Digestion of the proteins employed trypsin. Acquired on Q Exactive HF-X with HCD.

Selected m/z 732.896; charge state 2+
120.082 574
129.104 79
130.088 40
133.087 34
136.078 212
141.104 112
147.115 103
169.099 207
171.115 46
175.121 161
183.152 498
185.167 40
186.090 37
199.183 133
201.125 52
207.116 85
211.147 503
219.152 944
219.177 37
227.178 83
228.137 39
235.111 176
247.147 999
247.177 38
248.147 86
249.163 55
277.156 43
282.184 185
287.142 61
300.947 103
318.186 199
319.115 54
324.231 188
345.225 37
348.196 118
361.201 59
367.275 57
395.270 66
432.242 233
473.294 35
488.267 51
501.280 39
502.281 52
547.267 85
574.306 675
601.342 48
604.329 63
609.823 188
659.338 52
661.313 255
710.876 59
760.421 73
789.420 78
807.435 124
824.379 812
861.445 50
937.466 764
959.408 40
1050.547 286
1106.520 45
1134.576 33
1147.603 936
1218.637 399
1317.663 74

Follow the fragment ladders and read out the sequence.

The precursor at m/z 732.896 with charge 2+ has a neutral mass of 1463.777 Da.

Starting from water plus a proton (19.018), the y series reads from the C-terminus:
y1 175.121: +156.103 = R
y2 361.201: +186.080 = W
y3 432.242: +71.041 = A
y4 547.267: +115.025 = D
y5 661.313: +114.046 = N
y6 824.379: +163.066 = Y
y7 937.466: +113.087 = L/I
y8 1050.547: +113.081 = L/I
y9 1147.603: +97.056 = P
y10 1218.637: +71.034 = A
Delta (MH+ - last y): 246.15 = tentatively F + V, order unknown

b series, read from the N-terminus, beginning at a proton (1.007):
b2 247.147: +246.140 = tentatively F + V, order unknown
b3 318.186: +71.039 = A

Putting the steps together: <246.140>APLLYNDAWR. This is not a full sequence. L = Leu or Ile.

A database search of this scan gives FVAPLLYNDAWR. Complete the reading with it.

FV weighs 246.137, for the gap of 246.140.
Total: 1463.756 Da calculated, 1463.777 Da from the precursor.

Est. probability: 99%
Annotated peaks:
175.121,y1
361.201,y2
432.242,y3
547.267,y4
661.313,y5
824.379,y6
937.466,y7
1050.547,y8
1147.603,y9
574.306,y9^2
1218.637,y10
609.823,y10^2
247.147,b2
318.186,b3
219.152,a2
141.104,int. AP-CO
169.099,int. AP
171.115,int. VA
183.152,int. PL-CO
199.183,int. LL-CO
211.147,int. PL
227.178,int. LL
249.163,int. LY-CO
277.156,int. LY
282.184,int. APL
324.231,int. PLL
395.270,int. APLL
601.342,int. PLLYN
120.082,imm(F)
136.078,imm(Y)